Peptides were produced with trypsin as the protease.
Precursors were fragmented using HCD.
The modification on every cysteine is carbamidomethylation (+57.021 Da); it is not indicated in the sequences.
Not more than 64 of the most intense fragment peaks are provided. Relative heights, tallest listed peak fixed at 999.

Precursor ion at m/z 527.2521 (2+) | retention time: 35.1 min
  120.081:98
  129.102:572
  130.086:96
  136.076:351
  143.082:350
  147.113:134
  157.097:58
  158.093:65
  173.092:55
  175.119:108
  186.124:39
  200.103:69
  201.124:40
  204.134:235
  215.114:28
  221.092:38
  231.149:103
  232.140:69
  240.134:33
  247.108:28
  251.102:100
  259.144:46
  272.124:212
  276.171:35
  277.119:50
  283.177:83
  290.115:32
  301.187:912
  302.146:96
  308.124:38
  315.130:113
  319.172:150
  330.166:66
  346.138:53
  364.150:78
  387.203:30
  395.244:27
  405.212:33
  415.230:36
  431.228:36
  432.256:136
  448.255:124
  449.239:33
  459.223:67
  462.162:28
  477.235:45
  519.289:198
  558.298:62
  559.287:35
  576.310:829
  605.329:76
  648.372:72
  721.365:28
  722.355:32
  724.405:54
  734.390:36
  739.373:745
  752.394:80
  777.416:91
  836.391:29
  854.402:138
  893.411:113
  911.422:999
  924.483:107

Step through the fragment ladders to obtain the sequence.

The precursor m/z of 527.2521 at charge 2+ translates to a neutral mass of 1052.490 Da.

Here is the y series, read from the C-terminus and starting from water plus a proton (19.018):
y1 175.119: +156.101 = R
y2 232.140: +57.021 = G
y3 319.172: +87.032 = S
y4 432.256: +113.084 = L/I
y5 519.289: +87.033 = S
y6 576.310: +57.021 = G
y7 739.373: +163.063 = Y
y8 854.402: +115.029 = D
y9 911.422: +57.020 = G
Subtract the last y ion from the whole peptide (MH+): 142.07 = possibly A + A

b series, N-terminal residue first, counted from a proton (1.007):
b 143.082: +142.075 = possibly A + A
b 200.103: +57.021 = G
b 315.130: +115.027 = D

That gives [142.075]GDYGSLSGR; these steps do not settle the rest. Mass does not tell L from I, so L stands for either.

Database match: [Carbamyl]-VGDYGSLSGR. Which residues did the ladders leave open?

[Carbamyl]-V weighs 142.074, for the gap of 142.075.
Whole peptide: calculated 1052.489 Da, measured 1052.490.

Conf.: 99%
Interpreted peaks:
mz,ion
175.119,y1 +R
232.140,y2 +G
319.172,y3 +S
432.256,y4 +L
519.289,y5 +S
576.310,y6 +G
739.373,y7 +Y
854.402,y8 +D
911.422,y9 +G
143.082,b1 +[Carbamyl]-V
200.103,b2 +G
315.130,b3 +D
158.093,y1-NH3
215.114,y2-NH3
302.146,y3-NH3
415.230,y4-NH3
558.298,y6-H2O
559.287,y6-NH3
721.365,y7-H2O
836.391,y8-H2O
893.411,y9-H2O
201.124,int SL
221.092,int YG
290.115,int YGS-H2O
308.124,int YGS
136.076,Y immonium
Apparently also in the isolation window: KFESLFPGK (2+, m/z 526.79): y1 147.113, y2 204.134, b2 276.171, y3 301.187, b3 405.212, y4 448.255, b5 605.329, y6 648.372, b6 752.394, y7 777.416, y8 924.483